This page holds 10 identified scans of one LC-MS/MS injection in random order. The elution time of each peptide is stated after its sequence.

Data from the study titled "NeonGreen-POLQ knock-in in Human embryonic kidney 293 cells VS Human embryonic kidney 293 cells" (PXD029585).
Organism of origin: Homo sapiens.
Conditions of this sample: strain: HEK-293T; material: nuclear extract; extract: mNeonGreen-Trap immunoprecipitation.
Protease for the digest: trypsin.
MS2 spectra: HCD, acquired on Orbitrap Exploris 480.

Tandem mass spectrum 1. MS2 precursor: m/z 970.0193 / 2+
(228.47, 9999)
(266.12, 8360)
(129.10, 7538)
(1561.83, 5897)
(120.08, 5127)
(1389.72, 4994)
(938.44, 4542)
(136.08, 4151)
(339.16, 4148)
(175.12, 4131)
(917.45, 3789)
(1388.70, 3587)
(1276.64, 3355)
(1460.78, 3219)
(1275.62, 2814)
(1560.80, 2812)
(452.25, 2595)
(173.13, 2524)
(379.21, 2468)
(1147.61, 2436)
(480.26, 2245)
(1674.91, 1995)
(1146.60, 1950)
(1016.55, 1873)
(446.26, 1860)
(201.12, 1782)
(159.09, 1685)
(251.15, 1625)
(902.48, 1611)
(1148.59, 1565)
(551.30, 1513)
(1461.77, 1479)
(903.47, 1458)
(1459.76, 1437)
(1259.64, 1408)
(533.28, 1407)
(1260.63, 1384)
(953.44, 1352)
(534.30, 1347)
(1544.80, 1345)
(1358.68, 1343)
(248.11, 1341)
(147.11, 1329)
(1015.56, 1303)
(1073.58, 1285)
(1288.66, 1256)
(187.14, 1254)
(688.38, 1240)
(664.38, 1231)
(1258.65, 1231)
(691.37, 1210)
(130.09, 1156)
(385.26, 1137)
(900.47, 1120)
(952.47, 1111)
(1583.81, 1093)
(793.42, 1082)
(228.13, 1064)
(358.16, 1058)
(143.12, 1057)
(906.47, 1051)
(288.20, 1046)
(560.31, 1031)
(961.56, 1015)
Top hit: GAHLTALEMLTAFASHIR [0.99]
Ions assigned: 266.12 is b3, 120.08 is immonium F, 175.12 is y1, 1560.80 is y14, 379.21 is b4, 1147.61 is y10 isotope, 480.26 is b5, 1146.60 is y10, 902.48 is y8, 551.30 is b6, 1459.76 is y13, 533.28 is b6-H2O, 248.11 is b3-H2O, 1015.56 is y9, 664.38 is b7, 793.42 is b8, 288.20 is y2
RT (min): 86.9

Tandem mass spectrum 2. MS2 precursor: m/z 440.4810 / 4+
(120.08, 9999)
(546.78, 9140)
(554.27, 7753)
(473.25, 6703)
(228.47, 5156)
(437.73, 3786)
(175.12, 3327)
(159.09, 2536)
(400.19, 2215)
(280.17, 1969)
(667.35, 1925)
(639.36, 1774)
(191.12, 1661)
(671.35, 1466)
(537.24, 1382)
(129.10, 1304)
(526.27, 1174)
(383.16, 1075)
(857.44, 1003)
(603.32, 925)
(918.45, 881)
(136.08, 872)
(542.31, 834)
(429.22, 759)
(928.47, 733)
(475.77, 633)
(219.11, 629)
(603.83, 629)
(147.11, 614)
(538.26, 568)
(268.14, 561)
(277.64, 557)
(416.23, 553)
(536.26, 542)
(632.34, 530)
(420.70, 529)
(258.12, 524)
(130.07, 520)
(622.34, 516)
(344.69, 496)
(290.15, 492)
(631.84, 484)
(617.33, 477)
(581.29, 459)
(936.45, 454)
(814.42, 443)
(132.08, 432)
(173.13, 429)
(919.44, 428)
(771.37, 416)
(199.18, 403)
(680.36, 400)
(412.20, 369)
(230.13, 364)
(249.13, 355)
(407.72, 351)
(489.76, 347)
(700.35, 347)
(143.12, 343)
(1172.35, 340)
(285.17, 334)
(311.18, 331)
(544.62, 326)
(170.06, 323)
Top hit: QRDPGIFAWEIRDR [0.99]
Ions assigned: 120.08 is immonium F, 546.78 is y8²⁺, 554.27 is b5, 473.25 is y7²⁺, 437.73 is y6²⁺, 175.12 is y1, 159.09 is immonium W, 400.19 is b3, 280.17 is y4²⁺, 667.35 is b6, 639.36 is a6, 191.12 is internal FA-CO, 671.35 is y5-NH3, 537.24 is b5-NH3, 526.27 is a5, 383.16 is b3-NH3, 603.32 is y9²⁺, 542.31 is y4-NH3, 429.22 is y3-NH3, 928.47 is y7-NH3, 219.11 is internal FA, 268.14 is b2-NH3, 277.64 is b5²⁺, 632.34 is y10²⁺ isotope, 258.12 is internal AW, 344.69 is y5²⁺, 290.15 is y2, 631.84 is y10²⁺, 814.42 is b7, 680.36 is y11²⁺, 230.13 is y5³⁺, 249.13 is b4²⁺, 407.72 is b7²⁺, 285.17 is b2
RT (min): 55.2

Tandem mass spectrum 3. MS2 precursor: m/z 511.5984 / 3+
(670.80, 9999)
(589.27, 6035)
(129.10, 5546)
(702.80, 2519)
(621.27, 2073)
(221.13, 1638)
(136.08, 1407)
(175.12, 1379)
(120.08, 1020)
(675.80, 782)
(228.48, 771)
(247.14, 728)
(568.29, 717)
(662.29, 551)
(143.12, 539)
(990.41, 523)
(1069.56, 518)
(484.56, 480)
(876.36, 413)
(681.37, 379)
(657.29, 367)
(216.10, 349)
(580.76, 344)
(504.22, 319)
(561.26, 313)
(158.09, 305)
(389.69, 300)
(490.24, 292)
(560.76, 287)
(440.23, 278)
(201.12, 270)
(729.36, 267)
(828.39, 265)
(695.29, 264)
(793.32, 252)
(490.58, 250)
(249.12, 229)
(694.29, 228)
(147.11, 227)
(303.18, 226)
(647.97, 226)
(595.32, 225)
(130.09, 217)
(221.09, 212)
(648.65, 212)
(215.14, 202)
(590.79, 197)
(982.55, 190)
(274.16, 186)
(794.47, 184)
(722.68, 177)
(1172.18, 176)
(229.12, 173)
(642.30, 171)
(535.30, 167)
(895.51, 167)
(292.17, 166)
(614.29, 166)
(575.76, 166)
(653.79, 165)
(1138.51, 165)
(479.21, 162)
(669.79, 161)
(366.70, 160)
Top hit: TFSQSSTLIQHQR [0.99]
Ions assigned: 221.13 is a2, 175.12 is y1, 120.08 is immonium F, 568.29 is y4, 1069.56 is y9, 681.37 is y5, 158.09 is y1-NH3, 440.23 is y3, 249.12 is b2, 303.18 is y2, 982.55 is y8, 794.47 is y6, 535.30 is y9²⁺, 895.51 is y7
RT (min): 33.0

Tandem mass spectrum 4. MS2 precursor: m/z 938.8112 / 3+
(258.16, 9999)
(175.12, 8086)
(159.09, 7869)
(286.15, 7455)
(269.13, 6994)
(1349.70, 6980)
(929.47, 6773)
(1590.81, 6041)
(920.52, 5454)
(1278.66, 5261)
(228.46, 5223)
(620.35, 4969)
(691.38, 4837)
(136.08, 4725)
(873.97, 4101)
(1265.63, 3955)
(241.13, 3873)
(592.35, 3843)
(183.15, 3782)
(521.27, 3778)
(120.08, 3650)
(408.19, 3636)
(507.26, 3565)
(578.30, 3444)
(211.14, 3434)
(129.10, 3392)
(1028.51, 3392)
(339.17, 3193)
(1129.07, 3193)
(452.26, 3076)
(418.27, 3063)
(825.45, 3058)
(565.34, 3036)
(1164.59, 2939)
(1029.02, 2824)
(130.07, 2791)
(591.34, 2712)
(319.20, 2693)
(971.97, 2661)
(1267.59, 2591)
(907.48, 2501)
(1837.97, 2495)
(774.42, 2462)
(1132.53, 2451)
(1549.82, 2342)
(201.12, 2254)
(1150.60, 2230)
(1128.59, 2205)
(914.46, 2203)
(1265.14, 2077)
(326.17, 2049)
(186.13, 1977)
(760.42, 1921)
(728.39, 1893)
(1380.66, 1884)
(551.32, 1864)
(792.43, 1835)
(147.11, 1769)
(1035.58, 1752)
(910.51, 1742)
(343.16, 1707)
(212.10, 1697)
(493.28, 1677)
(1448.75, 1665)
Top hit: WVTTASLLDYDTVAGADKFGNICVVR [0.99]
Ions assigned: 258.16 is a2, 175.12 is y1, 159.09 is immonium W, 286.15 is b2, 1349.70 is y13, 1278.66 is y12, 136.08 is immonium Y, 1265.63 is y24²⁺ isotope, 120.08 is immonium F, 1028.51 is y19²⁺, 971.97 is y18²⁺, 907.48 is y8, 1549.82 is y15, 1150.60 is b10, 1128.59 is y21²⁺, 914.46 is y17²⁺, 1265.14 is y24²⁺, 760.42 is y7, 1035.58 is y9, 1448.75 is y14
RT (min): 88.1

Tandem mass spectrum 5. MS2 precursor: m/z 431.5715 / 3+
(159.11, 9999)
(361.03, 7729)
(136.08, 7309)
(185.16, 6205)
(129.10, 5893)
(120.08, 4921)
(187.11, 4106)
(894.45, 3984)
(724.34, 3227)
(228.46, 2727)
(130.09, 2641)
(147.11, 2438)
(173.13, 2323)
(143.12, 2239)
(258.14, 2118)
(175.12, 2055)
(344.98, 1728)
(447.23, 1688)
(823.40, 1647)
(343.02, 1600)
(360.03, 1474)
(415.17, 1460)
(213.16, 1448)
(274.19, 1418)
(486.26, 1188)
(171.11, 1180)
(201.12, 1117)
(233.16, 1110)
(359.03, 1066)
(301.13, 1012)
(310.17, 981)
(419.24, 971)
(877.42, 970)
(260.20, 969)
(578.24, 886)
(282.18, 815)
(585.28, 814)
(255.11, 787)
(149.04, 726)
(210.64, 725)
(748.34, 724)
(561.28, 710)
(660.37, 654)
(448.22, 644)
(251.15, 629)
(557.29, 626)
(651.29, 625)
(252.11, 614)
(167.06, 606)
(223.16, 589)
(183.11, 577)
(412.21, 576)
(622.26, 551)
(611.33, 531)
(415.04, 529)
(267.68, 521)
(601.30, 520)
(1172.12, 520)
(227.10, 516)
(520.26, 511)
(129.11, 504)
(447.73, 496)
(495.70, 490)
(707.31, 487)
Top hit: VLSVAVYNHYK [0.99]
Ions assigned: 136.08 is immonium Y, 185.16 is a2, 129.10 is y1-H2O, 894.45 is y7, 724.34 is y5, 130.09 is y1-NH3, 147.11 is y1, 258.14 is internal SVA, 447.23 is y3, 823.40 is y6, 415.17 is internal YNH, 213.16 is b2, 310.17 is y2, 877.42 is y7-NH3, 282.18 is b3-H2O, 561.28 is y4, 412.21 is y6²⁺, 447.73 is y7²⁺, 707.31 is y5-NH3
RT (min): 42.0

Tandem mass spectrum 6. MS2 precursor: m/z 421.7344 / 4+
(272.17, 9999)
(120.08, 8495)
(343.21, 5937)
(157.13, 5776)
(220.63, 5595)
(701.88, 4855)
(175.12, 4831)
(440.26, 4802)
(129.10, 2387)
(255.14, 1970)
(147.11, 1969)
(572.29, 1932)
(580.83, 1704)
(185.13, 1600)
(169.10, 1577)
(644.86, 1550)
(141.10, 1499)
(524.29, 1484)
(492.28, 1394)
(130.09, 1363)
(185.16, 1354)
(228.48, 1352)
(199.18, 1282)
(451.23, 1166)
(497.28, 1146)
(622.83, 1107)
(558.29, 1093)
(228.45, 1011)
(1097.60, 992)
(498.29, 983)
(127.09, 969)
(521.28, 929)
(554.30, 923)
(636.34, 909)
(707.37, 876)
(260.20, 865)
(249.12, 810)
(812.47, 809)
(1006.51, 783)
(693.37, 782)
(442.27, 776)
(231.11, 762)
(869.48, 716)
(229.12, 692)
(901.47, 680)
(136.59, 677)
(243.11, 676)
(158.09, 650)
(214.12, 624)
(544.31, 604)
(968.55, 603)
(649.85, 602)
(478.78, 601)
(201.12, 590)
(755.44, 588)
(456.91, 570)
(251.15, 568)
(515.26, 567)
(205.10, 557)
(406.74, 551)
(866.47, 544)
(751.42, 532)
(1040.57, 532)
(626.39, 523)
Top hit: LIRDKEVEFGGPAPR [0.99]
Ions assigned: 272.17 is y2, 120.08 is immonium F, 343.21 is y3, 220.63 is y4²⁺, 175.12 is y1, 440.26 is y4, 255.14 is y2-NH3, 169.10 is internal PA, 141.10 is internal PA-CO, 524.29 is y14³⁺, 492.28 is b8²⁺, 199.18 is a2, 497.28 is y5, 622.83 is b11²⁺, 554.30 is y6, 229.12 is internal EV, 136.59 is y2²⁺, 158.09 is y1-NH3, 201.12 is internal EV-CO, 755.44 is b6, 205.10 is internal FG, 626.39 is b5
RT (min): 36.2

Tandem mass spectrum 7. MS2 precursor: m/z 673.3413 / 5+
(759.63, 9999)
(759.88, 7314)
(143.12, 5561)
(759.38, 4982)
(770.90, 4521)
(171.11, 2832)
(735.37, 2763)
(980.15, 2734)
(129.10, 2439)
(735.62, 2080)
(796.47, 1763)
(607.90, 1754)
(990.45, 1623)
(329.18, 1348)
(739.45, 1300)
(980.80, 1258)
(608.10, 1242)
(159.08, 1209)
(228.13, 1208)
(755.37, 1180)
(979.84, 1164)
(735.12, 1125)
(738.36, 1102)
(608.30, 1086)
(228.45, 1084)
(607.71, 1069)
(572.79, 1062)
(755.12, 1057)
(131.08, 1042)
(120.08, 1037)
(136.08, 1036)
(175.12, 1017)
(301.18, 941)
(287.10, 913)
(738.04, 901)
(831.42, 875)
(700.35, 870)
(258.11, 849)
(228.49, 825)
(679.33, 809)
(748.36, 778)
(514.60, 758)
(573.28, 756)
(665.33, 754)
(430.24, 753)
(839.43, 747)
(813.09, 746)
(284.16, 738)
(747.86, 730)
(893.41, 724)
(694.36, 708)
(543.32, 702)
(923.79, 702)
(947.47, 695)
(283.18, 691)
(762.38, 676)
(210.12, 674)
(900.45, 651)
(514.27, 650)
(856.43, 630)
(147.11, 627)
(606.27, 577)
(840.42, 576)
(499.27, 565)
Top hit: GLGTPPAAMMSHLNGLHHPGHTQSHGPVLAPSR [0.99]
Ions assigned: 143.12 is a2, 770.90 is y15²⁺, 171.11 is b2, 796.47 is y8, 329.18 is b4, 739.45 is y7, 228.13 is b3, 979.84 is y28³⁺, 608.30 is b18³⁺, 175.12 is y1, 301.18 is a4, 738.04 is y21³⁺, 700.35 is y20³⁺, 514.60 is y15³⁺ isotope, 430.24 is y4, 839.43 is y16²⁺, 543.32 is y5, 923.79 is y26³⁺, 947.47 is y27³⁺, 762.38 is y15-NH3²⁺, 210.12 is b3-H2O, 514.27 is y15³⁺, 856.43 is y24³⁺
RT (min): 45.7

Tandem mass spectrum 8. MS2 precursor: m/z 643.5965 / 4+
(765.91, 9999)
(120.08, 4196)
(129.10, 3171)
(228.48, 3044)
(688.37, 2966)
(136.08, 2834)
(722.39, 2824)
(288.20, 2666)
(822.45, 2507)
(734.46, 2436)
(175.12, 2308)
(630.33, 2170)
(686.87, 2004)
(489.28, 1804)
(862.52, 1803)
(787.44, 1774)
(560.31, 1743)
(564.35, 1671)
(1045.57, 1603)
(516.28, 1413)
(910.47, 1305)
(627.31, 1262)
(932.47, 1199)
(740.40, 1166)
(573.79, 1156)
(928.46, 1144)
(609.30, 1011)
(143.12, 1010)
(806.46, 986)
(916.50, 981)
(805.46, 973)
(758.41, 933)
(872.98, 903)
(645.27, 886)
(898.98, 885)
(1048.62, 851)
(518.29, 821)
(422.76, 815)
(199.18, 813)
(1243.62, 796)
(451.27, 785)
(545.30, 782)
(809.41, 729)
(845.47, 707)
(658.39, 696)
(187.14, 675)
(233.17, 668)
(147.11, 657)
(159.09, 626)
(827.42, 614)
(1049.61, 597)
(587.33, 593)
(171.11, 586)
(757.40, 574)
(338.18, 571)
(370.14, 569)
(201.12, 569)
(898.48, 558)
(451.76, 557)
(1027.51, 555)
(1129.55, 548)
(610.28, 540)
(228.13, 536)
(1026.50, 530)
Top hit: KENGPTLSTISALLDELRDTELR [0.99]
Ions assigned: 765.91 is y13²⁺, 722.39 is y12²⁺, 288.20 is y2, 822.45 is y14²⁺, 175.12 is y1, 630.33 is y10²⁺, 686.87 is y11²⁺, 516.28 is y8²⁺, 910.47 is b9-H2O, 627.31 is b6, 740.40 is b7, 573.79 is y9²⁺, 928.46 is b9, 609.30 is b6-H2O, 916.50 is y16²⁺, 872.98 is y15²⁺, 518.29 is y4, 809.41 is b8-H2O, 827.42 is b8, 757.40 is y13-NH3²⁺, 201.12 is internal LS, 451.76 is y7²⁺, 1129.55 is y9-NH3, 610.28 is b6-NH3
Probable second peptide in the scan: GLYQGFNVSVQGIIIYR, 3+, precursor 643.02. Ions: 171.11 is b2, 338.18 is y2, 451.27 is y3, 564.35 is y4, 734.46 is y6, 862.52 is y7
RT (min): 91.7

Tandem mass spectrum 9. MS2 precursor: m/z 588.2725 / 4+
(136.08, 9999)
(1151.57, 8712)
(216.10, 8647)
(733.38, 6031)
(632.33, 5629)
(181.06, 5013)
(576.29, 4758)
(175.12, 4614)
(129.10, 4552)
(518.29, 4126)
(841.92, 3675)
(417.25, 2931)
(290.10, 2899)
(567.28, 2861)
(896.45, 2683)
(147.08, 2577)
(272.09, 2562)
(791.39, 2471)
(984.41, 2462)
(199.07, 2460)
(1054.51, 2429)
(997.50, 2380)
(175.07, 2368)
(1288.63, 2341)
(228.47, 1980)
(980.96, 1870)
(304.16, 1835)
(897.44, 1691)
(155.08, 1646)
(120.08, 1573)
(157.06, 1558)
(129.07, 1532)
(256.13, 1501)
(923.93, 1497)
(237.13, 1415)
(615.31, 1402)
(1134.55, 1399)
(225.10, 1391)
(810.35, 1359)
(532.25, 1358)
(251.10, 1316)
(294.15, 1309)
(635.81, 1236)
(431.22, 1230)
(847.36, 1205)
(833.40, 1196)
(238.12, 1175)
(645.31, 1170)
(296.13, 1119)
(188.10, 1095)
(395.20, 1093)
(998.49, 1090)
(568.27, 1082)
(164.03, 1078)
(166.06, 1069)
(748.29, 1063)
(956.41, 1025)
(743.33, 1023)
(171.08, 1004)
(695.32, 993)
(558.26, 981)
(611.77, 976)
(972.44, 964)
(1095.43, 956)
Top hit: SQSSDYTGHVHPGTYTNTLER [0.99]
Ions assigned: 136.08 is immonium Y, 1151.57 is y10, 216.10 is b2, 733.38 is y6, 632.33 is y5, 576.29 is y10²⁺, 175.12 is y1, 518.29 is y4, 841.92 is y15²⁺, 417.25 is y3, 290.10 is internal SSD, 567.28 is y10-H2O²⁺, 896.45 is y7, 147.08 is internal SS-CO, 272.09 is internal SSD-H2O, 791.39 is y14²⁺, 199.07 is b2-NH3, 1054.51 is y9, 997.50 is y8, 175.07 is internal SS, 1288.63 is y11, 980.96 is y17²⁺, 304.16 is y2, 155.08 is internal PG, 157.06 is internal SS-H2O, 256.13 is internal PGT, 615.31 is y5-NH3, 1134.55 is y10-NH3, 294.15 is internal GHV, 635.81 is y11-H2O²⁺, 431.22 is internal GHVH, 833.40 is y15-NH3²⁺, 238.12 is internal PGT-H2O, 188.10 is a2, 395.20 is internal TGHV, 972.44 is y17-NH3²⁺
RT (min): 37.5

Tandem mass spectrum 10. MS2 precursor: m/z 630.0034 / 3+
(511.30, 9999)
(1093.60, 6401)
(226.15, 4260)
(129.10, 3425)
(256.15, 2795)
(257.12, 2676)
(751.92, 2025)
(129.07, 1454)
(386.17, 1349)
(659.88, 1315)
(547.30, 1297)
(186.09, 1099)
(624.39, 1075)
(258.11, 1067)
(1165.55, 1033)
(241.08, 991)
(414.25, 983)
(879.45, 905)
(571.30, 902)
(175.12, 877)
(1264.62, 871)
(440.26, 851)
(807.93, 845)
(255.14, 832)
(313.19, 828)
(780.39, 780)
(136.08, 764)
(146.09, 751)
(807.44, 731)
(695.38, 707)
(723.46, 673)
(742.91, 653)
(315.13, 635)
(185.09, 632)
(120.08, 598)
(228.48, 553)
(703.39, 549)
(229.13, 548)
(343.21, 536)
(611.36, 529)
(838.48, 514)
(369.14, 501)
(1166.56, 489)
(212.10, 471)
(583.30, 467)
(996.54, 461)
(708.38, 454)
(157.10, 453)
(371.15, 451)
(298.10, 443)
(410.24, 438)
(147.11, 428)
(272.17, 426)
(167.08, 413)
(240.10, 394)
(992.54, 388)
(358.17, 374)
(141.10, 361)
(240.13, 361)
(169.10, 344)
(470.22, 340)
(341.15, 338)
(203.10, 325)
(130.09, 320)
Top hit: AGQEPSPKPGTDVIPAAPR [0.99]
Ions assigned: 511.30 is y5, 1093.60 is y11, 226.15 is internal PK, 256.15 is y5²⁺, 257.12 is b3, 751.92 is y15²⁺, 129.07 is b2, 386.17 is b4, 659.88 is y13²⁺, 547.30 is y11²⁺, 186.09 is internal GQ, 624.39 is y6, 1165.55 is b12, 414.25 is y4, 175.12 is y1, 1264.62 is b13, 807.93 is y16-NH3²⁺, 255.14 is y2-NH3, 313.19 is internal SPK, 807.44 is y16-H2O²⁺, 723.46 is y7, 742.91 is y15-H2O²⁺, 315.13 is internal GQE, 185.09 is internal PS, 703.39 is y14²⁺, 229.13 is a3, 343.21 is y3, 611.36 is y12²⁺, 838.48 is y8, 369.14 is b4-NH3, 996.54 is y10, 157.10 is internal PS-CO, 371.15 is internal PGTD, 410.24 is internal PSPK, 272.17 is y2, 167.08 is internal PS-H2O, 240.10 is b3-NH3, 358.17 is a4, 141.10 is internal PA-CO, 240.13 is internal PAA, 169.10 is internal PA, 470.22 is internal PGTDV
RT (min): 40.9